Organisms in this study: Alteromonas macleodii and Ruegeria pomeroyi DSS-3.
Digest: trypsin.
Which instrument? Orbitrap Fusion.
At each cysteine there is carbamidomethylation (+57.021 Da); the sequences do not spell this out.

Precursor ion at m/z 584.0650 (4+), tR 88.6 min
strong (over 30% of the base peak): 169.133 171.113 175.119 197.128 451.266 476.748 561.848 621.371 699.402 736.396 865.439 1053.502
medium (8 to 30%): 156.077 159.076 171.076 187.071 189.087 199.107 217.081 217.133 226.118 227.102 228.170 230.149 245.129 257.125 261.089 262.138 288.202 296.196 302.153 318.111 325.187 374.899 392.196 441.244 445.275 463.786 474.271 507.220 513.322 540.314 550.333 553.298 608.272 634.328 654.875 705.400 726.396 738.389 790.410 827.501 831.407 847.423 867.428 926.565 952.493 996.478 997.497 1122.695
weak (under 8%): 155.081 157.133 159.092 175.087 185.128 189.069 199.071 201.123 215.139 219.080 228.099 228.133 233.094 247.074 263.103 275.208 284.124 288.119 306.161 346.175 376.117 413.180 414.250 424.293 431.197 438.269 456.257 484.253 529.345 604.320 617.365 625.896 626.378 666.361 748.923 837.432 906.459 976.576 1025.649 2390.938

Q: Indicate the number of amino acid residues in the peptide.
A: Length: 21 residues.

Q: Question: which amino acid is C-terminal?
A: K = lysine.

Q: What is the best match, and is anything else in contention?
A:
1) KTPFFDTSTGEPVVKPQVLDK: 0.99

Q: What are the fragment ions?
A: b2 = 230.149, y2 = 262.138, int GEP = 284.124, int TGE = 288.119, int PVV = 296.196, int PQV = 325.187, int TPF = 346.175, y10^3 = 374.899, int PFF = 392.196, y7^2 = 414.250, int PVVK = 424.293, int PQVL = 438.269, b4-18 = 456.257, y8^2 = 463.786, b4 = 474.271, int PFFD = 507.220, y9^2 = 513.322, int PQVLD = 553.298, y10^2 = 561.848, b5-17 = 604.320, int PFFDT = 608.272, y11-18^2 = 617.365, y11^2 = 626.378, y12^2 = 654.875, y6 = 699.402, y13^2 = 705.400, y14^2 = 748.923, y7 = 827.501, y8 = 926.565, y9 = 1025.649, y10 = 1122.695